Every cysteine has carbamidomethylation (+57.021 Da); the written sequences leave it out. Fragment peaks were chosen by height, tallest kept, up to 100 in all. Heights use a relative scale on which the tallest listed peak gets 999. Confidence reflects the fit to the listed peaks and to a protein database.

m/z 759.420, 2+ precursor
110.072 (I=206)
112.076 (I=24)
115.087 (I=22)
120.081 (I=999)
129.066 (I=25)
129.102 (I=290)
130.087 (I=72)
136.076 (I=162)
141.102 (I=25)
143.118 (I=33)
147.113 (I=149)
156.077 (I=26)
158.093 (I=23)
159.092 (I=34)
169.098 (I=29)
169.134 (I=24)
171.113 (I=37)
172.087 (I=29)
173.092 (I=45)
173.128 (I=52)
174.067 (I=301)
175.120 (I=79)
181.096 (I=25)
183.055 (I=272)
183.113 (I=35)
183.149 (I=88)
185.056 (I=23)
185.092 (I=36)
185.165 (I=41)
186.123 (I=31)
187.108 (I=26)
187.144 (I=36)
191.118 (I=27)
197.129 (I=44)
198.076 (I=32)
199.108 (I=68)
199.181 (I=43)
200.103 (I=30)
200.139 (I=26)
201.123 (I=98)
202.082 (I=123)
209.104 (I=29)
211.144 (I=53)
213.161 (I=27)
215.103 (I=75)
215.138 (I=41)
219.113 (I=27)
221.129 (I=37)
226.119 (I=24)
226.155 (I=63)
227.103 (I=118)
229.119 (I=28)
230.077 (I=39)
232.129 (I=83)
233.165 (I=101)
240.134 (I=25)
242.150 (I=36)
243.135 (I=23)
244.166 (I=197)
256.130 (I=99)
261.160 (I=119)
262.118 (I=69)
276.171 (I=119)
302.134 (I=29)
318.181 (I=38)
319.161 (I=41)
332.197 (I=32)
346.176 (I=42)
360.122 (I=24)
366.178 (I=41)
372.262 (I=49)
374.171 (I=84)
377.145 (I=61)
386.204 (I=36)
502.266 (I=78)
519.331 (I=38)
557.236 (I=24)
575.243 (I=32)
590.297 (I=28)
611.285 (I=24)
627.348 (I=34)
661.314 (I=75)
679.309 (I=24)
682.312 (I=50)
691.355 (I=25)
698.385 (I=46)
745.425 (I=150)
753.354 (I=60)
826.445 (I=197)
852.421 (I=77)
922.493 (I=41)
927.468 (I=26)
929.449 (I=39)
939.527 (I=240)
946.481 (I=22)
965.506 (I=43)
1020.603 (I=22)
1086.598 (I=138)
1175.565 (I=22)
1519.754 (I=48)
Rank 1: KLQEQAQLFLSNV, 99%
Modified residues: none; Formula: C68H112N18O21; Calculated mass: 1516.8249 Da; Cleavages seen: 7 of 12; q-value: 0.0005; From protein: Zinc finger CCHC domain-containing protein 7 (LOC118272817, A0A9R0D9R5); Position in protein: 1130-1142; Taxon: Spodoptera frugiperda; Observed mass: 1516.825 Da
Annotated peaks: Imm-F (120.081); b8 (939.527); b7 (826.445); b9 (1086.598); y2 (232.129); y2-NH3 (215.103); b6 (698.385); b8-NH3 (922.493); y3 (319.161); b5 (627.348); y3-NH3 (302.134)

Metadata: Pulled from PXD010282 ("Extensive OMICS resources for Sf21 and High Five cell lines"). Species in the dataset: Spodoptera frugiperda and Trichoplusia ni. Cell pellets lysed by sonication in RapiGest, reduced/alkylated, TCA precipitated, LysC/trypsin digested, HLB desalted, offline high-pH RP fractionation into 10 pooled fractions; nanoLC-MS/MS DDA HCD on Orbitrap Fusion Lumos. enzyme=trypsin. Fragments with a clear isotope pattern were recalculated as singly charged ions.